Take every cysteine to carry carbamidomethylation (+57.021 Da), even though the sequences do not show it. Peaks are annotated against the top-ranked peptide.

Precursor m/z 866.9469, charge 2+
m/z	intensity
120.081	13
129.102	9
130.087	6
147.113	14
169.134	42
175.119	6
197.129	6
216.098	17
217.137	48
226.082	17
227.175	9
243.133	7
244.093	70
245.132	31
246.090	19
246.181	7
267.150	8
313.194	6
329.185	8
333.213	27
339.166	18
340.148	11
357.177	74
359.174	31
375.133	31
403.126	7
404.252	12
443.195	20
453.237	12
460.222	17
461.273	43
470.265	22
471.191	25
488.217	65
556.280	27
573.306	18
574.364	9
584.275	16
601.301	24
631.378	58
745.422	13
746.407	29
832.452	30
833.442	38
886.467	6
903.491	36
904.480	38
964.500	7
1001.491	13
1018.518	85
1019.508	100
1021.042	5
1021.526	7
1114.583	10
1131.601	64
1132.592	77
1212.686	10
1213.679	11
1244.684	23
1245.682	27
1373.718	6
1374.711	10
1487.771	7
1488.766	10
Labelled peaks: 129.102 y1-H2O, 130.087 y1-NH3, 147.113 y1, 216.098 internal GAS, 217.137 a2, 226.082 internal NE-H2O, 227.175 internal LI, 243.133 internal EL, 244.093 internal NE, 245.132 b2, 246.090 internal MN, 246.181 y2, 329.185 internal LGAS, 333.213 y3, 339.166 internal NEL-H2O, 357.177 internal NEL, 359.174 b3, 375.133 internal MNE, 404.252 y4, 460.222 a4, 461.273 y5, 470.265 internal NELI, 471.191 b4-NH3, 488.217 b4, 573.306 a5, 574.364 y6, 584.275 b5-NH3, 601.301 b5, 631.378 y7, 746.407 y8, 833.442 y9, 886.467 y10-H2O, 904.480 y10, 1001.491 y11-H2O, 1019.508 y11, 1114.583 y12-H2O, 1132.592 y12, 1245.682 y13, 1374.711 y14, 1488.766 y15
Candidate sequences:
1. LMNELIDASN[Deamidated]GLGASVK: 0.90
PTMs: deamidation on N10; Chemical formula: C73H125N19O27S; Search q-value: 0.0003; From protein: Small ribosomal subunit protein uS7 (rpsG, Q0RRS5); Location: 120-136; Protein's organism: Frankia alni

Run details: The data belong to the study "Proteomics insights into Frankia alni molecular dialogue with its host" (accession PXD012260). The origin of the sample is Frankia alni ACN14a. The sample: strain: ACN14a. Cleavage enzyme: trypsin. Instrument of acquisition: Q Exactive.